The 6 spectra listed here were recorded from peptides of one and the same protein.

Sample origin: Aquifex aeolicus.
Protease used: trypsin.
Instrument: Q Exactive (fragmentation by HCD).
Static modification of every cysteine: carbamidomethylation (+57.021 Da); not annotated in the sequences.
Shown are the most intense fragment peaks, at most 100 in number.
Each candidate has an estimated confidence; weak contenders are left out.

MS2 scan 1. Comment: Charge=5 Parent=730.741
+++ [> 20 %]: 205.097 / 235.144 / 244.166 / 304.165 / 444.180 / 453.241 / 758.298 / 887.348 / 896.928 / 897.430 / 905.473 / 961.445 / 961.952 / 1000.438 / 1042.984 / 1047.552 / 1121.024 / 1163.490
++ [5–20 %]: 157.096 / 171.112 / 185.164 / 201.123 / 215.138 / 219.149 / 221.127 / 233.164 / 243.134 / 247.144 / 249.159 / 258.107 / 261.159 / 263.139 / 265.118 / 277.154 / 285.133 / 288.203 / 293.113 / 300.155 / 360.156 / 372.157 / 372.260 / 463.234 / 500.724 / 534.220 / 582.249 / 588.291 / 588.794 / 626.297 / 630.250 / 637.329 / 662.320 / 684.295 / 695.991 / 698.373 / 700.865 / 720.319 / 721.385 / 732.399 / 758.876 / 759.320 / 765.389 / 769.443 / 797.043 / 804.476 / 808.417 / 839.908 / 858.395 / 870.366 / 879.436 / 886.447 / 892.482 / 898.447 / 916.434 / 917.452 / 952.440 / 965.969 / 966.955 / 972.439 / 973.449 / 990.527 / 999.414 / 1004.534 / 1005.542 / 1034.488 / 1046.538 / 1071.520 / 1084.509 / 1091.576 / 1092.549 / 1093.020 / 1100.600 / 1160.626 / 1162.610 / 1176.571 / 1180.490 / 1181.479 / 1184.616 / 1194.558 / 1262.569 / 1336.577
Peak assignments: 244.166 y2 | 372.260 y3 | 721.385 y6 | 808.417 y7 | 905.473 y8 | 453.241 y8^2 | 1004.534 y9 | 1091.576 y10 | 1162.610 y11 | 700.865 y13^2 | 839.908 y15^2 | 896.928 y16^2 | 961.445 y17^2 | 1042.984 y18^2 | 1121.024 y20^2 | 1194.558 y21^2 | 285.133 b2 | 630.250 b5 | 758.298 b6 | 887.348 b7 | 444.180 b7^2 | 1000.438 b8 | 500.724 b8^2 | 1163.490 b9 | 582.249 b9^2 | 1262.569 b10 | 952.440 y17-18^2 | 972.439 a8 | 157.096 int GV | 205.097 int FG | 215.138 int EL-28 | 219.149 int VF-28 | 235.144 int YV-28 | 243.134 int EL | 247.144 int VF | 249.159 int LY-28 | 258.107 int EQ | 263.139 int YV | 265.118 int YE-28 | 277.154 int LY | 293.113 int YE | 304.165 int VFG | 534.220 int PSGYE | 897.430 y16^2 iso1 | 961.952 y17^2 iso1 | 973.449 a8 iso1 | 1005.542 y9 iso1
Rank 1: HFDTEQELYVFGVYENYDTHASVPSGYEKPK - 0.99

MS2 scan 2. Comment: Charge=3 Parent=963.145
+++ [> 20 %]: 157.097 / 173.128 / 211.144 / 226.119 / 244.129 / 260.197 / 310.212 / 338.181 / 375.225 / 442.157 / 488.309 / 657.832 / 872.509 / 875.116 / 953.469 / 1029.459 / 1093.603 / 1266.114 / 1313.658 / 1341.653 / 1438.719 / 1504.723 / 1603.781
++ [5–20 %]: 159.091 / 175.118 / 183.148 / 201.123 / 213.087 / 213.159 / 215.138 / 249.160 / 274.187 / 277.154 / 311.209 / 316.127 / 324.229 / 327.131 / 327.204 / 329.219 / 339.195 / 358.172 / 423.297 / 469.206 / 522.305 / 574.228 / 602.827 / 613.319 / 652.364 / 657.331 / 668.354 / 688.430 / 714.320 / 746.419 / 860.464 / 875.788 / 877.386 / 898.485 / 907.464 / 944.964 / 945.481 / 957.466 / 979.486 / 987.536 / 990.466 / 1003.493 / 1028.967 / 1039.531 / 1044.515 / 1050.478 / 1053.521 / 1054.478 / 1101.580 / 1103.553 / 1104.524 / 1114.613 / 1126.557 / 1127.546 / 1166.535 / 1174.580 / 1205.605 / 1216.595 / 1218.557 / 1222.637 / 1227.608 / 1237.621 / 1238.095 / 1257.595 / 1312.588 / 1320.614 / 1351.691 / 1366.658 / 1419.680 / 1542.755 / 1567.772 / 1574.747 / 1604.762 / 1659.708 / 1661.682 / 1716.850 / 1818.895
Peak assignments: 260.197 y2 | 375.225 y3 | 488.309 y4 | 688.430 y6 | 872.509 y8 | 987.536 y9 | 1101.580 y10 | 1216.595 y11 | 1313.658 y12 | 657.331 y12^2 | 1127.546 y20^2 | 1266.114 y23^2 | 157.097 b2 | 244.129 b3 | 1574.747 b15 | 1257.595 y23-17^2 | 226.119 b3-18 | 957.466 precursor-17^3 | 327.131 int NPD | 442.157 int PDND | 613.319 int PSSIID | 657.832 y12^2 iso1
Rank 1: GVSIGGYGELHYINNPDNDPSSIIDLK - 0.99
Apparently also in the isolation window: IPIVYNTSSFDSLETLK, charge 2, m/z 964.01; its peaks: 211.144 b2 | 324.229 b3 | 423.297 b4 | 1039.531 y9 | 1126.557 y10 | 1227.608 y11 | 1341.653 y12 | 1504.723 y13 | 1603.781 y14

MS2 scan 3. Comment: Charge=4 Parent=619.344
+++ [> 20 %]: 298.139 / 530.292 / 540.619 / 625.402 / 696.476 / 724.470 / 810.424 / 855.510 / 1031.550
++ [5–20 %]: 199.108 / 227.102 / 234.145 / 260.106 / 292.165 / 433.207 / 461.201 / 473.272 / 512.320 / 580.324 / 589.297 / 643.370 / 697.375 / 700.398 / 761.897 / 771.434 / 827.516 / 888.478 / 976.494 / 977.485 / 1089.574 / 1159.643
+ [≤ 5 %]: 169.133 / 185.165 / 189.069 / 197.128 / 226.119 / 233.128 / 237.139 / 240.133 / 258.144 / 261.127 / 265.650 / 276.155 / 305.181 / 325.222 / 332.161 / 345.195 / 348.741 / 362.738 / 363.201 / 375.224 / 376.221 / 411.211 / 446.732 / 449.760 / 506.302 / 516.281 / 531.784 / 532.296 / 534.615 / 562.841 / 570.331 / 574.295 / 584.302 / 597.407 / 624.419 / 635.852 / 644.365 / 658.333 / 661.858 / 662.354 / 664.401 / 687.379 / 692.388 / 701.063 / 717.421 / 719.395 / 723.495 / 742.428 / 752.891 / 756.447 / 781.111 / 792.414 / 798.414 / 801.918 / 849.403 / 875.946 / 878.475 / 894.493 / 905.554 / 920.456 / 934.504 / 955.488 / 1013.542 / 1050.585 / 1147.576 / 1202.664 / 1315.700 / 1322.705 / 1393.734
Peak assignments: 234.145 y2 | 305.181 y3 | 376.221 y4 | 473.272 y5 | 237.139 y5^2 | 530.292 y6 | 265.650 y6^2 | 643.370 y7 | 700.398 y8 | 771.434 y9 | 934.504 y10 | 1031.550 y11 | 516.281 y11^2 | 1159.643 y12 | 580.324 y12^2 | 1322.705 y13 | 661.858 y13^2 | 1393.734 y14 | 697.375 y14^2 | 761.897 y15^2 | 810.424 y16^2 | 540.619 y16^3 | 875.946 y17^2 | 584.302 y17^3 | 512.320 b4 | 625.402 b5 | 724.470 b6 | 362.738 b6^2 | 855.510 b7 | 1315.700 b11 | 1013.542 y11-18 | 752.891 y15-18^2 | 801.918 y16-17^2 | 532.296 b9-18^2 | 597.407 a5 | 696.476 a6 | 827.516 a7 | 199.108 int PE-28 | 226.119 int GPA | 227.102 int PE | 240.133 int PAA | 292.165 int YK | 298.139 int PEA | 332.161 int PYA | 363.201 int AYK | 461.201 int PEAY | 589.297 int PEAYK | 662.354 y13^2 iso1
Rank 1: LRLEIVMPEAYKPYAGLGPAASK - 0.99
Apparently also in the isolation window: MGALPVKPELPHILGSDVSGVVEK, charge 4, m/z 618.84; its peaks: 189.069 b2 | 260.106 b3 | 276.155 y2 | 375.224 y3 | 976.494 y10 | 1089.574 y11 | 1202.664 y12

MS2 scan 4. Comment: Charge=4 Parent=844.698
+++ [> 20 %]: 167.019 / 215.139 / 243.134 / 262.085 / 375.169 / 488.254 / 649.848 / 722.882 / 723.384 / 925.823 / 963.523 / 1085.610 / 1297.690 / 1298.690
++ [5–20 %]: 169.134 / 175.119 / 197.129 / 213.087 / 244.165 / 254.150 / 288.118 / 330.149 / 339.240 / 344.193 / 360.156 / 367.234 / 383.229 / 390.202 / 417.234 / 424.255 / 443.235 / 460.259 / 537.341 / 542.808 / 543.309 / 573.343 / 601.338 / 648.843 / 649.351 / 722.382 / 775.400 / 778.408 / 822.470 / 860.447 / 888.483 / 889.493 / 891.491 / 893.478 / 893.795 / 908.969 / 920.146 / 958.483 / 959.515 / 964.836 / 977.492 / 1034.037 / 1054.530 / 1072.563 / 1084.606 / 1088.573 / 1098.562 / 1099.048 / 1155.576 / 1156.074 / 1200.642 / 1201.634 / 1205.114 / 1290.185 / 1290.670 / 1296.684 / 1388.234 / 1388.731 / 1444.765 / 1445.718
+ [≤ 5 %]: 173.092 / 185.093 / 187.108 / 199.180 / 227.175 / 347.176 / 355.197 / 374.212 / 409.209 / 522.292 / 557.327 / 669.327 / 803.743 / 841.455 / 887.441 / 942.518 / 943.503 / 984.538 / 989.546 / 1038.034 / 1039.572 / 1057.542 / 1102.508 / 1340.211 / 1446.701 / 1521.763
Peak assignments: 175.119 y1 | 417.234 y6^2 | 908.969 y15^2 | 977.492 y16^2 | 1034.037 y17^2 | 1098.562 y18^2 | 1155.576 y19^2 | 1205.114 y20^2 | 803.743 y20^3 | 1290.185 y22^2 | 860.447 y22^3 | 1388.234 y24^2 | 925.823 y24^3 | 1444.765 y25^2 | 963.523 y25^3 | 262.085 b3 | 375.169 b4 | 488.254 b5 | 601.338 b6 | 893.478 b17^2 | 424.255 b5-64 | 537.341 b6-64 | 1057.542 b20-17^2 | 347.176 a4 | 460.259 a5 | 573.343 a6 | 254.150 int PVG | 367.234 int IPVG | 374.212 int M(ox)LL | 1156.074 y19^2 iso1 | 1388.731 y24^2 iso1
Rank 1: GGM(ox)LLIPVGIVNELHEPPTFPTVDRPYLER - 0.99
Apparently also in the isolation window: LEFPDPVISMAIEPK, charge 2, m/z 843.44; its peaks: 243.134 b2 | 244.165 y2 | 390.202 b3 | 557.327 y5 | 775.400 y7 | 888.483 y8 | 1084.606 y10 | 1296.684 y12

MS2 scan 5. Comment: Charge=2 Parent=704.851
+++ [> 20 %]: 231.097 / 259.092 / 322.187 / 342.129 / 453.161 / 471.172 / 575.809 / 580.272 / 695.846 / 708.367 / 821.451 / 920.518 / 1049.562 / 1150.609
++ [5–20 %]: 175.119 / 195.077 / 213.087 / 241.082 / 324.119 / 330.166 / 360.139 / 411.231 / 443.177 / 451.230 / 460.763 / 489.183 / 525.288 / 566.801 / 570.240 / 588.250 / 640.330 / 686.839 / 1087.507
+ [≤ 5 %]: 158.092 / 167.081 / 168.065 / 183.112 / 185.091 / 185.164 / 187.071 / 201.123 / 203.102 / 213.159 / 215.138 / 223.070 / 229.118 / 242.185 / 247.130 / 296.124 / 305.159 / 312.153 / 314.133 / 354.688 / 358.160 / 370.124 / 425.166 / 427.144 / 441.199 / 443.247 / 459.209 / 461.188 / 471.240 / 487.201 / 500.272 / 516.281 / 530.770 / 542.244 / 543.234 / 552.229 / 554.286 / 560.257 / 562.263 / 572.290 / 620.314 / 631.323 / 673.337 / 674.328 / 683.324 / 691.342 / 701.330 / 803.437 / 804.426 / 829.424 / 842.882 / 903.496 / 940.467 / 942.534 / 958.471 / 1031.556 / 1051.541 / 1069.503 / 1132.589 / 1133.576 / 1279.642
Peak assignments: 175.119 y1 | 322.187 y2 | 451.230 y3 | 580.272 y4 | 708.367 y5 | 354.688 y5^2 | 821.451 y6 | 411.231 y6^2 | 920.518 y7 | 460.763 y7^2 | 1049.562 y8 | 525.288 y8^2 | 1150.609 y9 | 575.809 y9^2 | 1279.642 y10 | 640.330 y10^2 | 259.092 b2 | 360.139 b3 | 489.183 b4 | 588.250 b5 | 701.330 b6 | 829.424 b7 | 958.471 b8 | 1087.507 b9 | 158.092 y1-17 | 305.159 y2-17 | 562.263 y4-18 | 691.342 y5-17 | 803.437 y6-18 | 804.426 y6-17 | 903.496 y7-17 | 1031.556 y8-18 | 516.281 y8-18^2 | 1132.589 y9-18 | 1133.576 y9-17 | 566.801 y9-18^2 | 631.323 y10-18^2 | 241.082 b2-18 | 342.129 b3-18 | 471.172 b4-18 | 570.240 b5-18 | 683.324 b6-18 | 940.467 b8-18 | 1069.503 b9-18 | 231.097 a2 | 461.188 a4 | 560.257 a5 | 673.337 a6 | 695.846 precursor-18^2 | 185.164 int VL-28 | 201.123 int EV-28 | 213.159 int VL | 229.118 int EV | 242.185 int LK | 312.153 int TEV-18 | 330.166 int TEV | 443.247 int TEVL | 459.209 int ETEV | 500.272 int LKEE
Rank 1: EETEVLKEEFR - 0.99

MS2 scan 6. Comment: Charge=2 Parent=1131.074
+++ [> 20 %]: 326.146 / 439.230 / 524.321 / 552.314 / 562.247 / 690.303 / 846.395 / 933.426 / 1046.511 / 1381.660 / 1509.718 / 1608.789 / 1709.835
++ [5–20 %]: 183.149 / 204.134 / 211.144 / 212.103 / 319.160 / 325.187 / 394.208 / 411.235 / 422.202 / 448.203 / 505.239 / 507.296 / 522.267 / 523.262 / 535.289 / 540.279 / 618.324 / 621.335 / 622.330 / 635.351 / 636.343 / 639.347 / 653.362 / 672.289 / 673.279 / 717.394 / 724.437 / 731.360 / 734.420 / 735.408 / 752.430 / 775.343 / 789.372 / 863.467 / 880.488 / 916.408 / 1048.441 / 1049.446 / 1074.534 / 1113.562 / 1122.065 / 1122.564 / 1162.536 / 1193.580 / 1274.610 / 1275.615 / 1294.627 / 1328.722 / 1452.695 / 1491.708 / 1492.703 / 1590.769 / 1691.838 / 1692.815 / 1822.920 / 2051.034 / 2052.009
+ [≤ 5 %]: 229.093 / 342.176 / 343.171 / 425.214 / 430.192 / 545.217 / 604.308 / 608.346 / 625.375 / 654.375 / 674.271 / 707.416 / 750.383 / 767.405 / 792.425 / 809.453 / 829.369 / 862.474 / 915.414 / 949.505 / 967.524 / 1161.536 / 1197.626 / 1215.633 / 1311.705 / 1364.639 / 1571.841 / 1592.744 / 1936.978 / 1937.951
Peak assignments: 204.134 y2 | 319.160 y3 | 448.203 y4 | 562.247 y5 | 690.303 y6 | 789.372 y7 | 846.395 y8 | 933.426 y9 | 1046.511 y10 | 1193.580 y11 | 1294.627 y12 | 1381.660 y13 | 1452.695 y14 | 1509.718 y15 | 1608.789 y16 | 1709.835 y17 | 1822.920 y18 | 1074.534 y21^2 | 211.144 b2 | 325.187 b3 | 439.230 b4 | 552.314 b5 | 653.362 b6 | 752.430 b7 | 809.453 b8 | 880.488 b9 | 967.524 b10 | 1215.633 b12 | 1328.722 b13 | 1571.841 b16 | 430.192 y4-18 | 545.217 y5-17 | 672.289 y6-18 | 673.279 y6-17 | 829.369 y8-17 | 915.414 y9-18 | 916.408 y9-17 | 1364.639 y13-17 | 1491.708 y15-18 | 1492.703 y15-17 | 1590.769 y16-18 | 1691.838 y17-18 | 1692.815 y17-17 | 422.202 b4-17 | 535.289 b5-17 | 635.351 b6-18 | 734.420 b7-18 | 735.408 b7-17 | 792.425 b8-17 | 862.474 b9-18 | 863.467 b9-17 | 949.505 b10-18 | 1197.626 b12-18 | 1311.705 b13-17 | 183.149 a2 | 411.235 a4 | 524.321 a5 | 724.437 a7 | 1122.065 precursor-18^2 | 1122.564 precursor-17^2 | 212.103 int PN | 229.093 int NN | 326.146 int PNN | 342.176 int NNL | 540.279 int PNNLT | 639.347 int PNNLTV
Rank 1: LPNNLTVGASTFISGVQNEDGK - 0.99

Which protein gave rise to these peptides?
Uncharacterized protein aq_1259 (aq_1259, O67300).

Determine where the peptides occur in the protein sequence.
EETEVLKEEFR (47-57), LRLEIVMPEAYKPYAGLGPAASK (59-81), GVSIGGYGELHYINNPDNDPSSIIDLK (88-114), GGMLLIPVGIVNELHEPPTFPTVDRPYLER (169-198), LPNNLTVGASTFISGVQNEDGK (267-288), HFDTEQELYVFGVYENYDTHASVPSGYEKPK (359-389).

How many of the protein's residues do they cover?
A total of 144 of 436 residues (33%).